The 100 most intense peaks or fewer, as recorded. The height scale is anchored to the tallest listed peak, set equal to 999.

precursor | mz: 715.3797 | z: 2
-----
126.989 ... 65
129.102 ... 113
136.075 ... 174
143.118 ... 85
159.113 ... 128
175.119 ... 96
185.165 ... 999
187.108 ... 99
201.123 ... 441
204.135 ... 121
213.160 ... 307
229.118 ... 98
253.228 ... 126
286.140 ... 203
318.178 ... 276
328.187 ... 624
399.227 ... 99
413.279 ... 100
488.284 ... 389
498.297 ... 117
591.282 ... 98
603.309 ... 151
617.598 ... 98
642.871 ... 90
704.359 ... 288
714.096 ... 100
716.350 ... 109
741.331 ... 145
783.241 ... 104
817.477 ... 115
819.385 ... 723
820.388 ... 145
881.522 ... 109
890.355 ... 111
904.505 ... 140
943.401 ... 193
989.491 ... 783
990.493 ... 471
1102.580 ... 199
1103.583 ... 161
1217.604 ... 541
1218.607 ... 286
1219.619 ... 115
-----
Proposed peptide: LVDLGIDTDGLNGK - firm, 99%
Molecular formula: C61H104N16O23; Mass error: -0.8 ppm; Matched intensity: 78%; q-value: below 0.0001; Precursor neutral mass: 1428.745 Da
Matched peaks: 204.14 -> y2 +GK | 318.18 -> y3 +N | 488.28 -> y5 +GL | 603.31 -> y6 +D | 704.36 -> y7 +T | 819.39 -> y8 +D | 989.49 -> y10 +GI | 1102.58 -> y11 +L | 1217.60 -> y12 +D | 213.16 -> b2 +LV | 328.19 -> b3 +D | 498.30 -> b5 +LG | 129.10 -> y1-H2O | 187.11 -> y2-NH3 | 185.17 -> a2 | 201.12 -> internal DL-CO | 229.12 -> internal DL | 286.14 -> internal DLG | 399.23 -> internal DLGI | 820.39 -> y8 M+1 | 990.49 -> y10 M+1 | 1103.58 -> y11 M+1 | 1218.61 -> y12 M+1 | 1219.62 -> y12 M+2

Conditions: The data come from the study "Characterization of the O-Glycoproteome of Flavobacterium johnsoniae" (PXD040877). The biological material was derived from Flavobacterium johnsoniae UW101. Sample conditions: strain: UW101; extract: SDS-PAGE gel bands, trypsin digest. Protein digestion was performed with trypsin. The spectra were recorded on Orbitrap Fusion Lumos.